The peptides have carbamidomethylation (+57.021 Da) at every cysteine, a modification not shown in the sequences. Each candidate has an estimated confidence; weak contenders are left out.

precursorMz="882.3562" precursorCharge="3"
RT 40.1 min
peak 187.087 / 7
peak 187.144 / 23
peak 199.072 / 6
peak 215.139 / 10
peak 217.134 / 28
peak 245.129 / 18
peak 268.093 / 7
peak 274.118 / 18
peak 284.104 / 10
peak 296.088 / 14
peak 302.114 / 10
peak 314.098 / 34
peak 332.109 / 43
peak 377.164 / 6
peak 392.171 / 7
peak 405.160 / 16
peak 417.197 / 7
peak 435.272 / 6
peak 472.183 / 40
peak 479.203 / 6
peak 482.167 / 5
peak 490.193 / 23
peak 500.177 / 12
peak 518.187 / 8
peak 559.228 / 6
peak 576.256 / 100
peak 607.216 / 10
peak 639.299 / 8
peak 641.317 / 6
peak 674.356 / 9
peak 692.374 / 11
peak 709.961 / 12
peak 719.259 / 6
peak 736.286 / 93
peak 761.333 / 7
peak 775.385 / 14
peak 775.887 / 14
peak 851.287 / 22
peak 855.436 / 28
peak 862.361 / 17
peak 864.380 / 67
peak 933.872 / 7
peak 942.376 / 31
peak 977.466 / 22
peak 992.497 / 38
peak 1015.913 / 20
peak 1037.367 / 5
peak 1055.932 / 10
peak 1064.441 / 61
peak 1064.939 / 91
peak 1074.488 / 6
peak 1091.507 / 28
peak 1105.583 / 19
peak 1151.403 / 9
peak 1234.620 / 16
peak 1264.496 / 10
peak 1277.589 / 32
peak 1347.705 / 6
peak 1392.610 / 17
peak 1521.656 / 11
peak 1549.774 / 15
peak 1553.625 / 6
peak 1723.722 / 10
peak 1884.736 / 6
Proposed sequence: ESDWPFCSDEDWNIKCPSGCR
P(correct): 99%
Runners-up: none
Mods: only the fixed ones
Chemical formula: C111H157N31O39S3
Theoretical neutral mass: 2644.0417 Da
Precursor error: +1.9 ppm
Explained intensity: 70%
Order not fixed by the main ion series: E1-D3, S8-D9, G19-R21
Ions assigned:
peak 187.087 / 7 n/a
peak 187.144 / 23 n/a
peak 199.072 / 6 b2-H2O
peak 215.139 / 10 n/a
peak 217.134 / 28 int PF-CO
peak 245.129 / 18 int PF
peak 268.093 / 7 n/a
peak 274.118 / 18 int DW-CO
peak 284.104 / 10 n/a
peak 296.088 / 14 n/a
peak 302.114 / 10 int DW
peak 314.098 / 34 b3-H2O
peak 332.109 / 43 b3
peak 377.164 / 6 n/a
peak 392.171 / 7 y3
peak 405.160 / 16 int PFC
peak 417.197 / 7 n/a
peak 435.272 / 6 n/a
peak 472.183 / 40 n/a
peak 479.203 / 6 y4
peak 482.167 / 5 n/a
peak 490.193 / 23 a4
peak 500.177 / 12 b4-H2O
peak 518.187 / 8 b4
peak 559.228 / 6 y5-NH3
peak 576.256 / 100 y5
peak 607.216 / 10 int PFCSD
peak 639.299 / 8 y10(2+)
peak 641.317 / 6 n/a
peak 674.356 / 9 n/a
peak 692.374 / 11 n/a
peak 709.961 / 12 n/a
peak 719.259 / 6 y6-NH3
peak 736.286 / 93 y6
peak 761.333 / 7 y12(2+)
peak 775.385 / 14 n/a
peak 775.887 / 14 n/a
peak 851.287 / 22 n/a
peak 855.436 / 28 n/a
peak 862.361 / 17 y14(2+)
peak 864.380 / 67 y7
peak 933.872 / 7 y15-NH3(2+)
peak 942.376 / 31 y15(2+)
peak 977.466 / 22 y8
peak 992.497 / 38 n/a
peak 1015.913 / 20 y16(2+)
peak 1037.367 / 5 n/a
peak 1055.932 / 10 y17-NH3(2+)
peak 1064.441 / 61 y17(2+)
peak 1064.939 / 91 y17(2+) M+1
peak 1074.488 / 6 y9-NH3
peak 1091.507 / 28 y9
peak 1105.583 / 19 n/a
peak 1151.403 / 9 n/a
peak 1234.620 / 16 n/a
peak 1264.496 / 10 n/a
peak 1277.589 / 32 y10
peak 1347.705 / 6 n/a
peak 1392.610 / 17 y11
peak 1521.656 / 11 y12
peak 1549.774 / 15 n/a
peak 1553.625 / 6 n/a
peak 1723.722 / 10 y14
peak 1884.736 / 6 n/a

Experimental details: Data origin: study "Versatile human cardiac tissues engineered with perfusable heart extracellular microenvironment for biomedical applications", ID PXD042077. The material is from Sus scrofa domesticus. The sample: material: decellularized heart extracellular matrix hydrogel. Protein digestion was performed with trypsin. These are HCD spectra acquired on Q Exactive HF.